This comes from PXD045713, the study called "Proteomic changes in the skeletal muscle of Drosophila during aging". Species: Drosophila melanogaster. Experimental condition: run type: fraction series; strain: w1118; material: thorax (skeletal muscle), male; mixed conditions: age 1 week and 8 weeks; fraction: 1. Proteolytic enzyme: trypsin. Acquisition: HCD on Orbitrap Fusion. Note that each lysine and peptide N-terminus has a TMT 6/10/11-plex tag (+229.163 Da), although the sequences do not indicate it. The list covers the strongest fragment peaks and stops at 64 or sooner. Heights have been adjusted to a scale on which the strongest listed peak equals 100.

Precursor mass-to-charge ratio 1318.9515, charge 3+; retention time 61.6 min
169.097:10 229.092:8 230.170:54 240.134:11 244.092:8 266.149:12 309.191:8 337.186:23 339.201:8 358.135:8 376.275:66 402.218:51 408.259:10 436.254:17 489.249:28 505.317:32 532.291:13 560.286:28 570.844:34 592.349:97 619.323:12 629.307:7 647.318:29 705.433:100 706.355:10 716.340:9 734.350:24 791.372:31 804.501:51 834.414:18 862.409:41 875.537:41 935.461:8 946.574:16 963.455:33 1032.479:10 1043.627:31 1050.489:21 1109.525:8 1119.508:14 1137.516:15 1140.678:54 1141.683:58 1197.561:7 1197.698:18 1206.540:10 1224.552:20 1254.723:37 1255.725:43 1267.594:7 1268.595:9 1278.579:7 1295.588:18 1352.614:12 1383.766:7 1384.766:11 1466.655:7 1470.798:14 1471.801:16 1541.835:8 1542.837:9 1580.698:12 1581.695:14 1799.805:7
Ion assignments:
- 169.097: int PA
- 229.092: int NN
- 230.170: tag ion
- 240.134: int PAA
- 244.092: int NE
- 266.149: int PPA
- 337.186: int PPAA
- 339.201: int PAAV
- 358.135: int NNE
- 376.275: y1
- 402.218: b2
- 436.254: int PPAAV
- 489.249: b3
- 505.317: y2
- 532.291: a4
- 560.286: b4
- 570.844: y9²⁺
- 592.349: y3
- 619.323: a5
- 629.307: b5-H2O
- 647.318: b5
- 705.433: y4
- 706.355: a6
- 716.340: b6-H2O
- 734.350: b6
- 791.372: b7
- 804.501: y5
- 834.414: a8
- 862.409: b8
- 875.537: y6
- 935.461: a9
- 946.574: y7
- 963.455: b9
- 1032.479: b10-H2O
- 1043.627: y8
- 1050.489: b10
- 1109.525: a11
- 1119.508: b11-H2O
- 1137.516: b11
- 1140.678: y9
- 1141.683: y9 M+1
- 1197.698: y10
- 1206.540: b12-H2O
- 1224.552: b12
- 1254.723: y11
- 1255.725: y11 M+1
- 1267.594: a13
- 1268.595: a13 M+1
- 1295.588: b13
- 1352.614: b14
- 1383.766: y12
- 1384.766: y12 M+1
- 1466.655: b16
- 1470.798: y13
- 1471.801: y13 M+1
- 1541.835: y14
- 1542.837: y14 M+1
- 1580.698: b17
- 1581.695: b17 M+1
Assignment: GDSASSGATSSSAGGGNFASGNNNEASEGGPPAAVLSEK, 99%
Mods: only the fixed ones
Formula: C155[13C]8H258N46[15N]2O66
Calculated monoisotopic mass: 3953.8517 Da
Precursor error: -4.8 ppm
Bond coverage: 29 of 38
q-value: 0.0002
Source protein: Coronin (coro, A0A0B4KEJ7)
Position in protein: 424-462
Precursor neutral mass: 3953.833 Da
Residues the ladder does not order: G1-D2, F18-E25